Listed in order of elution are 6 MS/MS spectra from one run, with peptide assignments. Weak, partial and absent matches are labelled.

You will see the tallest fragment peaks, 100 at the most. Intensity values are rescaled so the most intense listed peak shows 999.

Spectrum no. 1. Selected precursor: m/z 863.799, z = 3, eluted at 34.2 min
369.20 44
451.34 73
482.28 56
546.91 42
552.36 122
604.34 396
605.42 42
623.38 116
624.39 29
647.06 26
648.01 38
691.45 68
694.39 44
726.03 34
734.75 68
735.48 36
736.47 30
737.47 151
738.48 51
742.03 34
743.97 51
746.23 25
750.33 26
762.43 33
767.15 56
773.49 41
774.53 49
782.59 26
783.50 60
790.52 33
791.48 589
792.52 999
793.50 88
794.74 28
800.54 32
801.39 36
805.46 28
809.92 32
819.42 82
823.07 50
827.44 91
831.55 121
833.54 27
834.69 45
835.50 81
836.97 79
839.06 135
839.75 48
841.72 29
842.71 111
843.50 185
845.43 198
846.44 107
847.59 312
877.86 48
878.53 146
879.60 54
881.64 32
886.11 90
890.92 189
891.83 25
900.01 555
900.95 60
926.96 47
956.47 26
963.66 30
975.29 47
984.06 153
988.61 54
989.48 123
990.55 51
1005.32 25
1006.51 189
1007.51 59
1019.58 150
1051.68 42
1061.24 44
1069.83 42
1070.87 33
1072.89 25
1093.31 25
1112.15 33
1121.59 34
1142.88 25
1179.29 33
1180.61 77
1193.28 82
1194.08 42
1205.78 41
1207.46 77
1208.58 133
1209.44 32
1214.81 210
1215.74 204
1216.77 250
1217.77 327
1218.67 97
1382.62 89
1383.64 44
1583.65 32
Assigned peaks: [(451.34, "y1+"), (552.36, "y2+"), (623.38, "y3+"), (694.39, "y4+"), (791.48, "y5+"), (878.53, "y6+"), (1006.51, "y7+"), (1121.59, "y8+"), (1208.58, "y9+"), (1382.62, "y11+"), (926.96, "y15++"), (737.47, "b1+"), (369.20, "b1++"), (834.69, "b2+"), (963.66, "b3+"), (482.28, "b3++"), (604.34, "b5++"), (792.52, "b9++"), (900.01, "b11++"), (984.06, "b13++"), (1019.58, "b14++"), (773.49, "y5-H2O+"), (988.61, "y7-H2O+"), (989.48, "y7-NH3+"), (847.59, "b10-H2O++"), (890.92, "b11-H2O++"), (624.39, "y3+ isotope"), (738.48, "b1+ isotope"), (879.60, "y6+ isotope"), (990.55, "y7-NH3+ isotope"), (1007.51, "y7+ isotope"), (1209.44, "y9+ isotope"), (1383.64, "y11+ isotope")]
Assignment: (tmtpro)-K(tmtpro)PEEDSSSN(deam)QSPAATK(tmtpro)
Confidence: 0.99
Not ruled out: n/a

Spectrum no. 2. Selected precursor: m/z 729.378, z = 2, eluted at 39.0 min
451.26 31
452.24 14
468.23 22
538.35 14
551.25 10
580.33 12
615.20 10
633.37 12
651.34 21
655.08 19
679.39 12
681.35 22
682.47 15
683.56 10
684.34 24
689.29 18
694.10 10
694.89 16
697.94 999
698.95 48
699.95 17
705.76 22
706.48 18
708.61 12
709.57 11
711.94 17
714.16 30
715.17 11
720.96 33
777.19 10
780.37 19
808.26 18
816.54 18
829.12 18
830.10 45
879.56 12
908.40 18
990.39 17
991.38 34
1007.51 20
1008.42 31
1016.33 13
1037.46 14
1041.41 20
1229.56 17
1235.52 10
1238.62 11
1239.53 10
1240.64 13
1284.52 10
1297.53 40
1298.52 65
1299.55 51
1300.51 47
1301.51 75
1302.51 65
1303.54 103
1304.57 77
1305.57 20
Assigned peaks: none
Assignment: unknown

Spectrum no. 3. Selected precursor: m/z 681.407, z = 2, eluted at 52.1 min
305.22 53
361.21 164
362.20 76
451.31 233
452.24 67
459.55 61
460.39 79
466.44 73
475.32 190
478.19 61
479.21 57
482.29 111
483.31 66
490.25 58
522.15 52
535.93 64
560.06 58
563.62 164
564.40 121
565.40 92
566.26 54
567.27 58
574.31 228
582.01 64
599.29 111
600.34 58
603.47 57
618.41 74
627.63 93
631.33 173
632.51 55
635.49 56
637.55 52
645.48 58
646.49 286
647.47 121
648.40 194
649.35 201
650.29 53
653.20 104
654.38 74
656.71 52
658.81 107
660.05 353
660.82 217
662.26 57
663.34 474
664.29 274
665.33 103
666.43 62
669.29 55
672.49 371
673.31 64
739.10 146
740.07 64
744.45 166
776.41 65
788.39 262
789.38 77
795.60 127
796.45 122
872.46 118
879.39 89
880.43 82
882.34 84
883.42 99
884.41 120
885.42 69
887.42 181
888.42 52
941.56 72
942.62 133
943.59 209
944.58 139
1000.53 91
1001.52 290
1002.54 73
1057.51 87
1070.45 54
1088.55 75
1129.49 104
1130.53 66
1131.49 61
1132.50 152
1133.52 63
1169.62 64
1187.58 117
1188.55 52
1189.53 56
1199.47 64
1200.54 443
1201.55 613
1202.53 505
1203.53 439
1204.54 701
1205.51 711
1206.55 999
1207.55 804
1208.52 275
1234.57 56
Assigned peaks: [(361.21, "y3+"), (490.25, "y4+"), (618.41, "y5+"), (788.39, "y7+"), (887.42, "y8+"), (1000.53, "y9+"), (362.20, "b1+"), (475.32, "b2+"), (574.31, "b3+"), (631.33, "b4+"), (744.45, "b5+"), (872.46, "b6+"), (1001.52, "b7+"), (1088.55, "b8+"), (1187.58, "b9+"), (1169.62, "b9-H2O+"), (672.49, "precursor-H2O++"), (632.51, "b4+ isotope"), (789.38, "y7+ isotope"), (888.42, "y8+ isotope"), (1002.54, "b7+ isotope"), (1188.55, "b9+ isotope")]
Assignment: (tmtpro)-GLVGLQESVR
Confidence: 0.90
Not ruled out: n/a

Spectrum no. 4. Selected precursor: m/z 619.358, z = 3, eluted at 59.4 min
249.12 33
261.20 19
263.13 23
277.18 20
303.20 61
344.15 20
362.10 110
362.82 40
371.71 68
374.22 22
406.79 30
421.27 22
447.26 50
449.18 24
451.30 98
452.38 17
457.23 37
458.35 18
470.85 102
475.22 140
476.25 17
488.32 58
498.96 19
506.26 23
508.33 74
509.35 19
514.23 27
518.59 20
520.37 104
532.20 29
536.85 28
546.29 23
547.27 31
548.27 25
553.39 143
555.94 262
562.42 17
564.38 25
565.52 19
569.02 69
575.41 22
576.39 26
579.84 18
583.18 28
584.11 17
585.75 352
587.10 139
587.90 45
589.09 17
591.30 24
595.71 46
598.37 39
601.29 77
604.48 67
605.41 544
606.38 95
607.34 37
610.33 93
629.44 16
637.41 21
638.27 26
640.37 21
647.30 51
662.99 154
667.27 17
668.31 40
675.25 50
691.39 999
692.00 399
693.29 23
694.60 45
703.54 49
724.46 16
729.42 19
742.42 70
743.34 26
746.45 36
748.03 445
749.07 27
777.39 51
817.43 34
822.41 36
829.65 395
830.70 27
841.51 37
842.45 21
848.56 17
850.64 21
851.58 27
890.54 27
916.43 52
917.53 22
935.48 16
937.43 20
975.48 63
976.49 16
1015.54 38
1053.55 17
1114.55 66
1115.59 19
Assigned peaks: [(451.30, "y1+"), (508.33, "y2+"), (605.41, "y3+"), (742.42, "y4+"), (841.51, "y5+"), (470.85, "y6++"), (520.37, "y7++"), (555.94, "y8++"), (662.99, "y10++"), (691.39, "y11++"), (748.03, "y12++"), (829.65, "y13++"), (553.39, "y13+++"), (585.75, "y14+++"), (362.10, "b3+"), (475.22, "b4+"), (532.20, "b5+"), (647.30, "b6+"), (746.45, "b7+"), (817.43, "b8+"), (916.43, "b9+"), (1015.54, "b10+"), (1114.55, "b11+"), (344.15, "b3-H2O+"), (457.23, "b4-H2O+"), (514.23, "b5-H2O+"), (452.38, "y1+ isotope"), (476.25, "b4+ isotope"), (509.35, "y2+ isotope"), (606.38, "y3+ isotope"), (743.34, "y4+ isotope"), (842.45, "y5+ isotope"), (917.53, "b9+ isotope"), (1115.59, "b11+ isotope")]
Assignment: TPYLGDVAVVVHPGK(tmtpro)
Confidence: 0.99
Not ruled out: n/a

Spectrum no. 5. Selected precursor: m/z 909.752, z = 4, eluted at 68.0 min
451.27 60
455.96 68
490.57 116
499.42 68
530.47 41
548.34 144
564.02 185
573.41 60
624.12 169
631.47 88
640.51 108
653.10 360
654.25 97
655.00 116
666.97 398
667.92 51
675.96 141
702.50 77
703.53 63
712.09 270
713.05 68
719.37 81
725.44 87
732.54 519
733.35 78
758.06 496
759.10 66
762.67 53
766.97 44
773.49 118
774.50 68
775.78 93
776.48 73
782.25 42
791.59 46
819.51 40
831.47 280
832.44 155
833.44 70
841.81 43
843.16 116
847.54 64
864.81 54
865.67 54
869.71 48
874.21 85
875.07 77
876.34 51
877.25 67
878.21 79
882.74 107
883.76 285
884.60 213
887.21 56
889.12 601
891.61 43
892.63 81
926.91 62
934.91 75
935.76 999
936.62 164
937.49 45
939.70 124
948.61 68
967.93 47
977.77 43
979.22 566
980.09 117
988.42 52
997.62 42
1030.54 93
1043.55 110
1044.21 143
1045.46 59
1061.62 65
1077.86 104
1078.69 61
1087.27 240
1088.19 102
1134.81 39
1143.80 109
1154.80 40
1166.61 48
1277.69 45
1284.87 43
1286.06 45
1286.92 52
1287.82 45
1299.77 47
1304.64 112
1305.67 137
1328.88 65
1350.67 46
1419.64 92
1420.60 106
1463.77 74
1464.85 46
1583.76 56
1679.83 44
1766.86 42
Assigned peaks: [(451.27, "y1+"), (548.34, "y2+"), (1304.64, "y6+"), (758.06, "y8++"), (935.76, "y11++"), (979.22, "y12++"), (1043.55, "y13++"), (1087.27, "y14++"), (725.44, "y14+++"), (1143.80, "y15++"), (719.37, "b4+"), (847.54, "b5+"), (948.61, "b6+"), (640.51, "b9++"), (1350.67, "b10+"), (675.96, "b10++"), (1463.77, "b11+"), (732.54, "b11++"), (775.78, "b12++"), (1679.83, "b13+"), (1766.86, "b14+"), (883.76, "b14++"), (1061.62, "b17++"), (1166.61, "b19++"), (1328.88, "b22++"), (1286.92, "y6-H2O+"), (831.47, "b13-H2O++"), (653.10, "y6++ or y12+++"), (1464.85, "b11+ isotope")]
Assignment: (tmtpro)-ETAIQTEDSAISESPEEPLPNLK(tmtpro)PK(tmtpro)
Confidence: 0.99
Not ruled out: n/a

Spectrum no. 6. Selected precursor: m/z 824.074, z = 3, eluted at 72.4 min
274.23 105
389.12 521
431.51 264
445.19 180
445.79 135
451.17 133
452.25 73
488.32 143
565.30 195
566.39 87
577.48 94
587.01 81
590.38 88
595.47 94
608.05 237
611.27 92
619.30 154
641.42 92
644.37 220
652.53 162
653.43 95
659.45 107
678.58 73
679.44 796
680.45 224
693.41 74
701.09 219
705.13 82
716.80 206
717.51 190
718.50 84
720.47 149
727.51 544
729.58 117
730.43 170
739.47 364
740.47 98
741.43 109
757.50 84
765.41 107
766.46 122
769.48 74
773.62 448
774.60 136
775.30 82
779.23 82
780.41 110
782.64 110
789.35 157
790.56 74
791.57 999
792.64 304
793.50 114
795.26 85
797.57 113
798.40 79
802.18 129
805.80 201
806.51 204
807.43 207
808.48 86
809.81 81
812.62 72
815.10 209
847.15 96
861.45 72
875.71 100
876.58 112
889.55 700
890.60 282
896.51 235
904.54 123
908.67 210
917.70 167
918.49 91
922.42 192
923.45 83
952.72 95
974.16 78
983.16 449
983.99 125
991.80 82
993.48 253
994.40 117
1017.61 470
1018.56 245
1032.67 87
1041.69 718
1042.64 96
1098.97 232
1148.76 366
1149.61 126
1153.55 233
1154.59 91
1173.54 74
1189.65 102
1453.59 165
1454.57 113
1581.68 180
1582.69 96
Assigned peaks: [(274.23, "y2+"), (389.12, "y3+"), (488.32, "y4+"), (619.30, "y5+"), (720.47, "y6+"), (807.43, "y7+"), (922.42, "y8+"), (993.48, "y9+"), (1153.55, "y10+"), (577.48, "y10++"), (641.42, "y11++"), (1453.59, "y13+"), (727.51, "y13++"), (1581.68, "y14+"), (791.57, "y14++"), (896.51, "y16++"), (565.30, "b2+"), (679.44, "b3+"), (889.55, "b5+"), (1017.61, "b6+"), (1189.65, "b8+"), (659.45, "b9++"), (739.47, "b10++"), (1041.69, "b16++"), (1098.97, "b17++"), (1148.76, "b18++"), (730.43, "b10-H2O++"), (983.16, "b15-H2O++"), (1032.67, "b16-H2O++"), (566.39, "b2+ isotope"), (680.45, "b3+ isotope"), (808.48, "y7+ isotope"), (890.60, "b5+ isotope"), (923.45, "y8+ isotope"), (994.40, "y9+ isotope"), (1018.56, "b6+ isotope"), (1154.59, "y10+ isotope"), (1454.57, "y13+ isotope"), (1582.69, "y14+ isotope")]
Assignment: (tmtpro)-FINPIQN(deam)GQC(cam)ADSTMVDVR
Confidence: 0.90
Not ruled out: n/a

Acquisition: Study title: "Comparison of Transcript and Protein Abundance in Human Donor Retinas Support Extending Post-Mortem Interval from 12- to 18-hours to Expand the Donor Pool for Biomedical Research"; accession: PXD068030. Material from Homo sapiens was analysed. Experimental condition: material: retina (macular punch inferior to fovea); mixed in multiplex: post-mortem interval 12 h and 18 h, 7 donors; fraction: high pH fraction 23% acetonitrile. Digest: trypsin. Peptides were fragmented with CID and the spectra were recorded on Orbitrap Eclipse. Low-resolution MS/MS; allow 0.5 m/z on fragment masses.